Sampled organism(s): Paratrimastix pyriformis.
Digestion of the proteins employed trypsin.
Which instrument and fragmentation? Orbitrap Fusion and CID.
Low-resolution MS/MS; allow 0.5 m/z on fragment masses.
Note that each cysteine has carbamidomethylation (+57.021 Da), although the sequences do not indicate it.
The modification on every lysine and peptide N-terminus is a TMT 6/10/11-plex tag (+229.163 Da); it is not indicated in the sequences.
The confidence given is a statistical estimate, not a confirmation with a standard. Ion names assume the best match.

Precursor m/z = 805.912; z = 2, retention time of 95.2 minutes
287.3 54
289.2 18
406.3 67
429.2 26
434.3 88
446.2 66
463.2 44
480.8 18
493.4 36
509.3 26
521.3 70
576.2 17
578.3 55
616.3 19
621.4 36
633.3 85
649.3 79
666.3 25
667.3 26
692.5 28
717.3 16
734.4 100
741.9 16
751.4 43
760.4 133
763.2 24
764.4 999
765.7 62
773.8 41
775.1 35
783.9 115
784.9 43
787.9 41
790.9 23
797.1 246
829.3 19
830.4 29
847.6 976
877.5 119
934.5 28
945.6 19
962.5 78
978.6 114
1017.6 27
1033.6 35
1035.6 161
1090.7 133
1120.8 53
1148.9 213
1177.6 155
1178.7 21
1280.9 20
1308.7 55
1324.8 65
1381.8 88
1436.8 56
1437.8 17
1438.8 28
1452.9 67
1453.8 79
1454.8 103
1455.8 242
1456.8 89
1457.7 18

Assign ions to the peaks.
y3 +CQR 463.2 | y5 +GI 633.3 | y6 +T 734.4 | y7 +L 847.6 | y8 +D 962.5 | y9 +A 1033.6 | y10 +G 1090.7 | y11 +S 1177.6 | y12 +F 1324.8 | b1 +G 287.3 | b2 +F 434.3 | b3 +S 521.3 | b4 +G 578.3 | b5 +A 649.3 | b6 +D 764.4 | b7 +L 877.5 | b8 +T 978.6 | b9 +G 1035.6 | b10 +I 1148.9 | b11 +C 1308.7 | b12 +Q 1436.8 | y3-NH3 446.2 | y7-NH3 830.4 | b9-H2O 1017.6 | a2 406.3 | a3 493.4 | a5 621.4 | a10 1120.8 | prec-H2O^2 797.1 | y11 iso1 1178.7 | b12 iso1 1437.8

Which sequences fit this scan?
GFSGADLTGICQR
How sure: 0.99

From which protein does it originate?
Cell division control protein 48 E (PAPYR_6990, A0ABQ8UE22), residues 747 to 759.